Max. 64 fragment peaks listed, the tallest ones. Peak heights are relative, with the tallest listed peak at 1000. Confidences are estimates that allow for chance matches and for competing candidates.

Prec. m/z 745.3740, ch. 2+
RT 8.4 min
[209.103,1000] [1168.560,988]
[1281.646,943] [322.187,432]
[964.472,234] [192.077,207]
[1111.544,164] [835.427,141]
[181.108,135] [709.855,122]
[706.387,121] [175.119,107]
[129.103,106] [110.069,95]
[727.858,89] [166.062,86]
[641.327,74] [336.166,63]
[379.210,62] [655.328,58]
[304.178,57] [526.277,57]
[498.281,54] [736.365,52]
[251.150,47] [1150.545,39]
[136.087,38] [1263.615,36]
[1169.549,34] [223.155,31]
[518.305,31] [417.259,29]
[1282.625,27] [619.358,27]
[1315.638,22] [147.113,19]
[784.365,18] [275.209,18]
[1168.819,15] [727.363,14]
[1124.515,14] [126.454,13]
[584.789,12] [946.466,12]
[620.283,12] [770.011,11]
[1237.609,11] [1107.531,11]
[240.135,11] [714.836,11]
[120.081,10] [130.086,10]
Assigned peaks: F immonium 120.081, y1 175.119, a2 181.108, b2 209.103, int(HL-CO) 223.155, int(HL) 251.150, b3-H2O 304.178, b3 322.187, b4 379.210, y4 417.259, a5 498.281, y5 518.305, b5 526.277, y11++ 584.789, y6 619.358, y12++ 641.327, b6 655.328, y7 706.387, y13++ 709.855, prec-H2O++ 736.365, b7 784.365, y8 835.427, y9-H2O 946.466, y9 964.472, y10 1111.544, y11-H2O 1150.545, y11 1168.560, y12 1281.646, b13 1315.638
Plausible peptides:
1) AHLGFEESTTGGKR [secure]
Precursor mass error: +0.9 ppm
Backbone bonds with an ion: 11 of 13
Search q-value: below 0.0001
Order taken from the database: G11-K13

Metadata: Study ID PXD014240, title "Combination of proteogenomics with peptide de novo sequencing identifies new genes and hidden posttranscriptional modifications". The sample was prepared from Sordaria macrospora. The proteins had been digested by trypsin.